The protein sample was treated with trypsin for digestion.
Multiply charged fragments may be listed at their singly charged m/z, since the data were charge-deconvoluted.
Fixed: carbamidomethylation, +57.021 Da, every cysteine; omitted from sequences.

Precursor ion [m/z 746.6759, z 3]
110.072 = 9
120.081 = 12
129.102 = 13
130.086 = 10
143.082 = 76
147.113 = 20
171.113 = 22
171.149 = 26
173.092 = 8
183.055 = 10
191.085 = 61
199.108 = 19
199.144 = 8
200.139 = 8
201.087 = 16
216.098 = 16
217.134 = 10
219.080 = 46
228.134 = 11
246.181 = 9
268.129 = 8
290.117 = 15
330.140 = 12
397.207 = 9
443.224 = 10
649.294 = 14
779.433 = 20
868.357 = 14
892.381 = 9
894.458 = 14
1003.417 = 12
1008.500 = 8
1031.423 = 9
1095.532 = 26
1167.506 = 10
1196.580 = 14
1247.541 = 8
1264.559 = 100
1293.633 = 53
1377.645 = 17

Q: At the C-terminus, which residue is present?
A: K, that is, lysine.

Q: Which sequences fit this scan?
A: SMAESQNLLPFQNEHDYSK
Assignment confidence: 99%

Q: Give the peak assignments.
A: imm(H) = 110.072, imm(F) = 120.081, y_1-H2O = 129.102, y_1-NH3 = 130.086, y_1 = 147.113, AE-CO internal = 173.092, a_2 = 191.085, y_3²⁺ = 199.108, NL-CO internal = 200.139, AE internal = 201.087, SQ internal = 216.098, b_2 = 219.080, NL internal = 228.134, b_3 = 290.117, SQN internal = 330.140, y_3 = 397.207, SQNL internal = 443.224, y_5 = 649.294, y_7 = 892.381, y_8-NH3 = 1003.417, y_9 = 1167.506, y_10-NH3 = 1247.541, y_10 = 1264.559, y_11 = 1377.645